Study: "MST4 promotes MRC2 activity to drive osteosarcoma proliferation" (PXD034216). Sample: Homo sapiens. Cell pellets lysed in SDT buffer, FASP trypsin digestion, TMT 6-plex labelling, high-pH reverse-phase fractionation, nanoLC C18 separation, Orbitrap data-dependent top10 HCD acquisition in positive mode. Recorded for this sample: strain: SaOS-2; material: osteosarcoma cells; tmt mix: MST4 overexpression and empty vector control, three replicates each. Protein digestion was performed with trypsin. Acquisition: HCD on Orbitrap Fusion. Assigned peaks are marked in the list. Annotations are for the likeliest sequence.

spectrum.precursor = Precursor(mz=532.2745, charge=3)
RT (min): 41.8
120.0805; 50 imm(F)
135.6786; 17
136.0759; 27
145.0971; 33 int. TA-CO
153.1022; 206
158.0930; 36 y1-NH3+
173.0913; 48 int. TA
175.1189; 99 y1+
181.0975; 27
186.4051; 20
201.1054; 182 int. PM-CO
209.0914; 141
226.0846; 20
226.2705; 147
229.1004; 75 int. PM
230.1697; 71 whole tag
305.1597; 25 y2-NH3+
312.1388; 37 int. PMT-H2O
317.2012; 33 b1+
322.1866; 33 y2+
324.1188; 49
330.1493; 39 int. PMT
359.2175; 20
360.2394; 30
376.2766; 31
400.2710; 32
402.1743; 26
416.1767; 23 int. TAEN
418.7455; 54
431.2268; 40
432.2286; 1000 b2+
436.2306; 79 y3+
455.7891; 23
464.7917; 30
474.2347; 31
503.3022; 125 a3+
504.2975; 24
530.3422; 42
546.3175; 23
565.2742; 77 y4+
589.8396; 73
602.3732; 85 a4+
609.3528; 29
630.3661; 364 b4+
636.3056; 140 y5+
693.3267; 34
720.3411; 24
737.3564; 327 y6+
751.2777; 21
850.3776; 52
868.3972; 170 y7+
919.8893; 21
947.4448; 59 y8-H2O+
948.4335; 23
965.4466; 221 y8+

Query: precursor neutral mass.
First m/z − 1.00728, then × 3: 1593.802 Da.

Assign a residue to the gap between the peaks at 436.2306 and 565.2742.
The residue matching the gap of 129.0436 is glutamate (E), residue mass 129.0426.

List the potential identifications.
(tmt)-SDVVPMTAENFR (prob. 0.99)

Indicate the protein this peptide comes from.
Peptidyl-prolyl cis-trans isomerase E (PPIE, Q9UNP9), residues 162 to 173.

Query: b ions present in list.
b1, b2 and b4.

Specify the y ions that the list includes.
y1, y2, y3, y4, y5, y6, y7 and y8.

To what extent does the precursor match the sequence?
The expected m/z is 532.2747, making the error -0.4 ppm.